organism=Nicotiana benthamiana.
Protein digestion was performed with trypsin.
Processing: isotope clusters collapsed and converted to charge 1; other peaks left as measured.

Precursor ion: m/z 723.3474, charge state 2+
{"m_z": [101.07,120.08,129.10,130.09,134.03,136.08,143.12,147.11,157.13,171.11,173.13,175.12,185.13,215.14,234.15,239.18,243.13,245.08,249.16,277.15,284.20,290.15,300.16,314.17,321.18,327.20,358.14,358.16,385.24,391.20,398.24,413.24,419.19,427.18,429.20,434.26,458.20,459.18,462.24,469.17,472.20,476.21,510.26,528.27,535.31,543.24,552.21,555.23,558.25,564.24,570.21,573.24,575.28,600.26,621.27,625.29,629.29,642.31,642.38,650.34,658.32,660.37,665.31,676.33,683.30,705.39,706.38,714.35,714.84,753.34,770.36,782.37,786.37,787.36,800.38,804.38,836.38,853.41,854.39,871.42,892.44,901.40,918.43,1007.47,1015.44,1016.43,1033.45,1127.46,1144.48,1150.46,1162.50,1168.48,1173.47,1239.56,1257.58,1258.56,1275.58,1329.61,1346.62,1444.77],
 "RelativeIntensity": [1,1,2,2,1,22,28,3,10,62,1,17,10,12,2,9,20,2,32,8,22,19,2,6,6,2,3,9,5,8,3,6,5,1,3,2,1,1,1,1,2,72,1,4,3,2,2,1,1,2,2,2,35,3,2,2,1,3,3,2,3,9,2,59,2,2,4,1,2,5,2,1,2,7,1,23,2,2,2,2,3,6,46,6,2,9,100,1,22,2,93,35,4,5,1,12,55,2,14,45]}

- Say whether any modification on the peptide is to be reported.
  No, none to report.

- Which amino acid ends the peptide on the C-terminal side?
  R = arginine.

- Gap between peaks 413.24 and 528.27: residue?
  A difference of 115.03 is observed; it matches aspartate (D), residue mass 115.03.

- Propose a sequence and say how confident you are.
  * VALEDNQTVGEDR	very strong

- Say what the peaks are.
  175.12 -> y1; 290.15 -> y2; 419.19 -> y3; 476.21 -> y4; 575.28 -> y5; 676.33 -> y6; 804.38 -> y7; 918.43 -> y8; 1033.45 -> y9; 1162.50 -> y10; 1275.58 -> y11; 1346.62 -> y12; 171.11 -> b2; 284.20 -> b3; 413.24 -> b4; 528.27 -> b5; 642.31 -> b6; 770.36 -> b7; 871.42 -> b8; 458.20 -> y4-H2O; 459.18 -> y4-NH3; 558.25 -> y5-NH3; 658.32 -> y6-H2O; 786.37 -> y7-H2O; 787.36 -> y7-NH3; 901.40 -> y8-NH3; 1015.44 -> y9-H2O; 1016.43 -> y9-NH3; 1144.48 -> y10-H2O; 573.24 -> y10-NH3++; 1257.58 -> y11-H2O; 1258.56 -> y11-NH3; 629.29 -> y11-H2O++; 625.29 -> b6-NH3; 753.34 -> b7-NH3; 853.41 -> b8-H2O; 854.39 -> b8-NH3; 143.12 -> a2; 385.24 -> a4; 714.35 -> prec-H2O++; 714.84 -> prec-NH3++; 157.13 -> internal AL-CO; 185.13 -> internal AL; 215.14 -> internal LE-CO; 243.13 -> internal LE; 245.08 -> internal ED; 314.17 -> internal ALE; 358.14 -> internal DNQ; 358.16 -> internal LED; 429.20 -> internal ALED; 472.20 -> internal LEDN; 101.07 -> Imm-Q